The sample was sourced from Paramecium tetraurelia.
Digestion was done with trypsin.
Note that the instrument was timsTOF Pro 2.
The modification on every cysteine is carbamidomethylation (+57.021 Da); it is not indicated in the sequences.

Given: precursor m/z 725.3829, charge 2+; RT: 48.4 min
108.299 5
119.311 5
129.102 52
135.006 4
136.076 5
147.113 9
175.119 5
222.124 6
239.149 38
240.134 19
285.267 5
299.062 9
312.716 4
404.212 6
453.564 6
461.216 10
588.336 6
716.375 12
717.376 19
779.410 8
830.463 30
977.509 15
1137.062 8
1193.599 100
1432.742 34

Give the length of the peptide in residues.
13 residues in total.

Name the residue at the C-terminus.
K, lysine.

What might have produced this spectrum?
QKSEFLEALEGAK (confidence 0.99)

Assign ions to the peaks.
y1-H2O	129.102
y1	147.113
b2-H2O	239.149
b2-NH3	240.134
y4	404.212
y6	588.336
p-H2O²⁺	716.375
y7	717.376
y8	830.463
y11	1193.599

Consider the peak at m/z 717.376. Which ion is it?
What appears at m/z 717.376 is y7, namely the last 7 residues (EALEGAK), charge 1+.